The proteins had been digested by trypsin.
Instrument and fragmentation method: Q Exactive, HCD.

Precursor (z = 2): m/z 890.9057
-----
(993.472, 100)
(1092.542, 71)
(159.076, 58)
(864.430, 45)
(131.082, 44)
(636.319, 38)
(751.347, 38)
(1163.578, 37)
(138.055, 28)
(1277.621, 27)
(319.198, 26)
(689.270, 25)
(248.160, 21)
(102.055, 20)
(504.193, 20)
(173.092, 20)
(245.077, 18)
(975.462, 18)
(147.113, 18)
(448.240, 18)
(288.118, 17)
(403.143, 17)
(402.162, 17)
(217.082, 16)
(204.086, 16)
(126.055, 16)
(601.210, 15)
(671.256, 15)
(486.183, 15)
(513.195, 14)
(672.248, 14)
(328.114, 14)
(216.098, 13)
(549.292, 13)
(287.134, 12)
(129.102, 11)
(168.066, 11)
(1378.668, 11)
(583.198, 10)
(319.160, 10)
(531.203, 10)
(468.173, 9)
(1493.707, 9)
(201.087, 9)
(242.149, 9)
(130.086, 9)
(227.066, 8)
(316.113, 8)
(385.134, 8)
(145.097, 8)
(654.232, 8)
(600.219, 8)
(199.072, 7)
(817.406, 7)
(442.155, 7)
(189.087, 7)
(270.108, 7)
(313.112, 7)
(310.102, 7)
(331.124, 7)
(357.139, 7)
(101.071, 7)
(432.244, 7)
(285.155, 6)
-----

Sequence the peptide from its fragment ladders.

The precursor sits at m/z 890.9057 with charge 2+, so the neutral mass is 1779.797 Da.

y series, read from the C-terminus, beginning at water plus a proton (19.018):
y1 147.113: +128.095 = K
y2 248.160: +101.047 = T
y3 319.198: +71.038 = A
y4 448.240: +129.042 = E
y5 549.292: +101.052 = T
y6 636.319: +87.027 = S
y7 751.347: +115.028 = D
y8 864.430: +113.083 = L/I
y9 993.472: +129.042 = E
y10 1092.542: +99.070 = V
y11 1163.578: +71.036 = A
y12 1277.621: +114.043 = N
y13 1378.668: +101.047 = T
y14 1493.707: +115.039 = D
Going from the last y ion to the whole peptide (MH+): 287.10 = an unread stretch

b ladder as read from the N-terminus, with a proton (1.007) as the base:
b2 159.076: +158.069 = possibly A + S, or G + T (order not shown)
b3 288.118: +129.042 = E
b4 403.143: +115.025 = D
b5 504.193: +101.050 = T
b7 689.270: +185.077 = possibly A + N, or G + Q (order not shown)

Combined: <158.069>EDTNAVELDSTEATK. These steps give only the mass of each gap. I and L are not distinguished.

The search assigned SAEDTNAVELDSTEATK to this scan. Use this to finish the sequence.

- SA: calculated 158.069, observed 158.069
Its calculated mass is 1779.801 Da, and the precursor gives 1779.797.

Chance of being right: 0.99
Annotation:
immonium E 102.055
y1-H2O 129.102
y1-NH3 130.086
a2 131.082
int. AT-CO 145.097
y1 147.113
b2 159.076
int. AT 173.092
int. ST 189.087
int. DT-H2O 199.072
int. AE 201.087
int. TN 216.098
int. DT 217.082
int. ED-H2O 227.066
int. ED 245.077
y2 248.160
b3-H2O 270.108
int. NAV 285.155
int. TNA 287.134
b3 288.118
int. DTN-H2O 313.112
int. AED 316.113
y3 319.198
int. DTN 331.124
b4-H2O 385.134
int. DTNA 402.162
b4 403.143
y4 448.240
b5-H2O 486.183
b5 504.193
y5 549.292
b6-H2O 600.219
b6-NH3 601.210
y6 636.319
b7-H2O 671.256
b7-NH3 672.248
b7 689.270
y7 751.347
y8 864.430
y9-H2O 975.462
y9 993.472
y10 1092.542
y11 1163.578
y12 1277.621
y13 1378.668
y14 1493.707